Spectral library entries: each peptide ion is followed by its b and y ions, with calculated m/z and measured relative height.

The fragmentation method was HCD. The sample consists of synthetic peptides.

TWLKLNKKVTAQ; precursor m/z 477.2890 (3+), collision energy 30
Masse 147.076 Int. 61 <y1>
Masse 218.114 Int. 12 <y2>
Masse 288.134 Int. 42 <b2>
Masse 319.161 Int. 4 <y3>
Masse 401.218 Int. 4 <b3>
Masse 418.230 Int. 2 <y4>
Masse 451.277 Int. 6 <y8^2>
Masse 506.819 Int. 9 <b8^2>
Masse 515.324 Int. 20 <y9^2>
Masse 546.325 Int. 7 <y5>
Masse 556.353 Int. 4 <b9^2>
Masse 571.866 Int. 100 <y10^2>
Masse 606.877 Int. 3 <b10^2>
Masse 642.397 Int. 25 <b5>
Masse 664.906 Int. 28 <y11^2>
Masse 674.420 Int. 3 <y6>
Masse 788.462 Int. 6 <y7>
Masse 884.535 Int. 6 <b7>
Masse 901.547 Int. 10 <y8>

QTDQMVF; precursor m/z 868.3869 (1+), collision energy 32
Masse 230.114 Int. 15 <b2>
Masse 345.140 Int. 100 <b3>
Masse 473.199 Int. 50 <b4>
Masse 604.240 Int. 29 <b5>
Masse 703.308 Int. 11 <b6>

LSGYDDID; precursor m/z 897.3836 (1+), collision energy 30
Masse 201.123 Int. 80 <b2>
Masse 247.129 Int. 18 <y2>
Masse 258.145 Int. 45 <b3>
Masse 421.208 Int. 22 <b4>
Masse 536.235 Int. 93 <b5>
Masse 651.262 Int. 100 <b6>
Masse 764.346 Int. 15 <b7>

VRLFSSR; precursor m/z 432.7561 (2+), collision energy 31
Masse 175.119 Int. 48 <y1>
Masse 256.177 Int. 21 <b2>
Masse 262.151 Int. 8 <y2>
Masse 349.183 Int. 19 <y3>
Masse 369.261 Int. 6 <b3>
Masse 383.222 Int. 17 <y6^2>
Masse 496.251 Int. 46 <y4>
Masse 516.329 Int. 18 <b4>
Masse 603.361 Int. 19 <b5>
Masse 609.336 Int. 100 <y5>
Masse 690.393 Int. 18 <b6>

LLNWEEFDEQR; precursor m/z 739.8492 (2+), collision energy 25
Masse 175.119 Int. 5 <y1>
Masse 227.175 Int. 39 <b2>
Masse 303.178 Int. 10 <y2>
Masse 341.218 Int. 46 <b3>
Masse 432.220 Int. 12 <y3>
Masse 527.298 Int. 10 <b4>
Masse 547.247 Int. 20 <y4>
Masse 569.744 Int. 10 <y8^2>
Masse 626.765 Int. 45 <y9^2>
Masse 656.340 Int. 9 <b5>
Masse 683.307 Int. 10 <y10^2>
Masse 694.315 Int. 37 <y5>
Masse 785.383 Int. 4 <b6>
Masse 823.358 Int. 67 <y6>
Masse 932.451 Int. 2 <b7>
Masse 952.401 Int. 100 <y7>
Masse 1047.478 Int. 3 <b8>
Masse 1138.480 Int. 64 <y8>
Masse 1252.523 Int. 80 <y9>
Masse 1365.607 Int. 4 <y10>

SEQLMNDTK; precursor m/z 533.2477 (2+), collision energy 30
Masse 147.113 Int. 31 <y1>
Masse 217.082 Int. 75 <b2>
Masse 248.160 Int. 52 <y2>
Masse 304.639 Int. 3 <y5^2>
Masse 345.140 Int. 43 <b3>
Masse 363.187 Int. 14 <y3>
Masse 458.225 Int. 13 <b4>
Masse 477.230 Int. 52 <y4>
Masse 608.271 Int. 91 <y5>
Masse 721.355 Int. 100 <y6>
Masse 849.413 Int. 65 <y7>

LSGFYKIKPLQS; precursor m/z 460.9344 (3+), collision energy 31
Masse 106.050 Int. 11 <y1>
Masse 201.123 Int. 19 <b2>
Masse 234.108 Int. 15 <y2>
Masse 258.145 Int. 3 <b3>
Masse 407.263 Int. 4 <y7^2>
Masse 444.245 Int. 34 <y4>
Masse 488.795 Int. 9 <y8^2>
Masse 517.805 Int. 4 <b9^2>
Masse 562.329 Int. 7 <y9^2>
Masse 572.340 Int. 16 <y5>
Masse 574.347 Int. 4 <b10^2>
Masse 590.840 Int. 31 <y10^2>
Masse 634.356 Int. 100 <y11^2>
Masse 685.424 Int. 20 <y6>
Masse 696.372 Int. 22 <b6>
Masse 809.456 Int. 5 <b7>
Masse 813.519 Int. 15 <y7>
Masse 976.583 Int. 8 <y8>
Masse 1034.603 Int. 8 <b9>